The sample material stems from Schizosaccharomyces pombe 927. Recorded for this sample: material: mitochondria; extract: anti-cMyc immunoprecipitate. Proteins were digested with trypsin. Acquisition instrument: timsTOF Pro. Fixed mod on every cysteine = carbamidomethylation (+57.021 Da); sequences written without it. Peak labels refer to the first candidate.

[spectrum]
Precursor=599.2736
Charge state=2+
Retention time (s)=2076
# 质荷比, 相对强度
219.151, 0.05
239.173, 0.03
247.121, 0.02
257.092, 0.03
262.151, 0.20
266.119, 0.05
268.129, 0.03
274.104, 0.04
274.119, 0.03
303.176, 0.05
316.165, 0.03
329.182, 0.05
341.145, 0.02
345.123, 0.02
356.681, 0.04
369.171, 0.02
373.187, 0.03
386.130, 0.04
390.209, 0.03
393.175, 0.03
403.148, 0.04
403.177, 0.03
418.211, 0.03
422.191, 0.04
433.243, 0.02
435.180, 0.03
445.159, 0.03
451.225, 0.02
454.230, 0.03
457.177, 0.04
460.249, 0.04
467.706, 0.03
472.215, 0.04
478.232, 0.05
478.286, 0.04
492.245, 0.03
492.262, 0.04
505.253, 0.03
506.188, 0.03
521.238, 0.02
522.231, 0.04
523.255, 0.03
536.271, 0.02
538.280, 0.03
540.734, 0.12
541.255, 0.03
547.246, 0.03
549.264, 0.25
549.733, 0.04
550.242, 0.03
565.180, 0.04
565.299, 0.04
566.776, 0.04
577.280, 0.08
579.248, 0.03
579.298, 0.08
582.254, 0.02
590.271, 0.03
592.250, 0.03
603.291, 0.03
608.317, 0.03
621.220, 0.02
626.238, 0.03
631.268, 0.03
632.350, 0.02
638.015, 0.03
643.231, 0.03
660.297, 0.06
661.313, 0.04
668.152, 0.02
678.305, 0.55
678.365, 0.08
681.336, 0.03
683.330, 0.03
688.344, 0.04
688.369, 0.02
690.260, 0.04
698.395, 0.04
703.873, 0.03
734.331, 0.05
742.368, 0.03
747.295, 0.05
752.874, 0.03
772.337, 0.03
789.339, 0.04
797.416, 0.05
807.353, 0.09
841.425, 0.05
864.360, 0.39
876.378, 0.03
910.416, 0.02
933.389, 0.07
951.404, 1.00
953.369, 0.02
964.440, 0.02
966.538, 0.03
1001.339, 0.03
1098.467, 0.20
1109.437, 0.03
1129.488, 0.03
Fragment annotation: y2 (262.15); y4 (478.23); y5 (549.26); y6 (678.31); y7 (807.35); y8 (864.36); y9 (951.40); y10 (1098.47); y10++ (549.73); y6-H2O (660.30); y7-H2O (789.34); y9-H2O (933.39); y10-H2O++ (540.73); b3-H2O (316.17); b4-H2O (373.19); b6-H2O (631.27); a2 (219.15); precursor-H2O++ (590.27); int SGE (274.10); int SGEE (403.15)
Possible identities:
- VFSGEEATDSR, confident
Elemental formula: C49H76N14O21
Precursor mass error: +1.4 ppm
Species: Schizosaccharomyces pombe
Measured neutral mass: 1196.533 Da
Residues whose order the peaks leave open: T8-D9, S10-R11